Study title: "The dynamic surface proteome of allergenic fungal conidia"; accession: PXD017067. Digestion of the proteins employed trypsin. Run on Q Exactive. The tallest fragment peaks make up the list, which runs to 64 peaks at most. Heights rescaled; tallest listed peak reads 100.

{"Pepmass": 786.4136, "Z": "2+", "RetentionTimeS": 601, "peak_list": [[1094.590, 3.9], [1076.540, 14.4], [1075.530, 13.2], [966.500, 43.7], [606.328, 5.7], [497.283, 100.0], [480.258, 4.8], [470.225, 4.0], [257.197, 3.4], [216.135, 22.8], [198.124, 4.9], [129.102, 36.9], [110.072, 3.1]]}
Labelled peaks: {"internal-SK-H2O": 198.124, "internal-SK": 216.135, "internal-KK": 257.197, "internal-PKED": 470.225, "y5-NH3": 480.258, "y5": 497.283, "b5": 606.328, "y9": 966.500, "b9": 1075.530, "b9 isotope": 1076.540, "y10": 1094.590}
Assignment: FDSKKPKEDPGPAR [low, 60%]; alternatively none of these [low, 40%]
Observed mass: 1570.813 Da